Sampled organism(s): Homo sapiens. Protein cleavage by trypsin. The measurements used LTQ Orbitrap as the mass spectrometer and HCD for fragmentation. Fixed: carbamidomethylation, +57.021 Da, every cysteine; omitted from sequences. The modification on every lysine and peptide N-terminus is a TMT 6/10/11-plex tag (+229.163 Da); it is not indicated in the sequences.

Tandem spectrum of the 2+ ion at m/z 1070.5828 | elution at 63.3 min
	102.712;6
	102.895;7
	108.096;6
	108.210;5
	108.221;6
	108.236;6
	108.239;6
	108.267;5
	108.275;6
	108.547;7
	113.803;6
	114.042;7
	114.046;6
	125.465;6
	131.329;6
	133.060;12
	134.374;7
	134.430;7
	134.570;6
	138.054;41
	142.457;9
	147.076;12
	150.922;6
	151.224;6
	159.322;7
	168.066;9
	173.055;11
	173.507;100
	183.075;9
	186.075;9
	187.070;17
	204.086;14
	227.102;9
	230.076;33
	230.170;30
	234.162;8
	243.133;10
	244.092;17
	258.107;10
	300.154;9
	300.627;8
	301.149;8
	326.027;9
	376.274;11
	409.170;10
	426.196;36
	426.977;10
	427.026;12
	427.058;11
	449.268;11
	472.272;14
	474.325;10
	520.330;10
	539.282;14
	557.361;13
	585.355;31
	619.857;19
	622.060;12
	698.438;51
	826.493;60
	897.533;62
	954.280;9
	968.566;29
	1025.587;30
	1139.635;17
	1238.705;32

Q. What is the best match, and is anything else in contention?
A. QNLLQAAGNVGQASGELLQ
Confidence in the match: 0.99

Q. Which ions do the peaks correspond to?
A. {"y1": 147.076, "cleaved tag": 230.170, "y2-NH3": 243.133, "GEL internal": 300.154, "b2": 472.272, "a3": 557.361, "b3": 585.355, "b4": 698.438, "b5": 826.493, "b6": 897.533, "b7": 968.566, "b8": 1025.587, "b9": 1139.635, "b10": 1238.705}

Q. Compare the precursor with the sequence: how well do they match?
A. Theory gives m/z 1070.5816; the error is then +1.1 ppm.

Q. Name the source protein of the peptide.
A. Talin-1 (TLN1, Q9Y490), residues 635 to 653.